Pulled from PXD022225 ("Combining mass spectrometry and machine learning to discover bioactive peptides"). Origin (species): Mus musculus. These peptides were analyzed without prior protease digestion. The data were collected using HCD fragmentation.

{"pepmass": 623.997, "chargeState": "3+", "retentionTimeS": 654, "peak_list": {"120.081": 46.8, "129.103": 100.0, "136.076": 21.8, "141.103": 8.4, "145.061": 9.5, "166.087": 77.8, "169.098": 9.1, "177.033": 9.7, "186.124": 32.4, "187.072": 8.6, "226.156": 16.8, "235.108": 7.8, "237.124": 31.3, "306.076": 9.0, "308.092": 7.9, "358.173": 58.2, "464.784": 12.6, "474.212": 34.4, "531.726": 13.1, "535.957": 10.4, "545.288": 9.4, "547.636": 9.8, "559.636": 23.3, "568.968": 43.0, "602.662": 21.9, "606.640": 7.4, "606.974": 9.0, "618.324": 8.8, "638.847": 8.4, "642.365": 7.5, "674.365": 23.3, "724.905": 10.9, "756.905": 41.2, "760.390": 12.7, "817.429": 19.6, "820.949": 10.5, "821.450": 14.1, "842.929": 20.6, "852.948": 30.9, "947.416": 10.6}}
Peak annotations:
120.081,immonium F
136.076,immonium Y
166.087,y1
169.098,b2-NH3
186.124,b2
226.156,internal PK
235.108,internal YA
237.124,y2
358.173,b4
602.662,parent-CH4SO+++
618.324,parent-NH3+++
724.905,y13-CH4SO++
756.905,y13++
817.429,b15++
842.929,y15++
852.948,b16++
Possible identities:
  GKGDPKKPRGKM(+15.99)SSYAF, probability 0.90
Mods: oxidation on M12 | Chemical formula: C82H132N24O24S | Share of listed intensity explained: 53% | Bond coverage: 4 of 16 | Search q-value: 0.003 | Measured neutral mass: 1868.969 Da | Order taken from the database: G1-K2, G3-D4, P5-Y15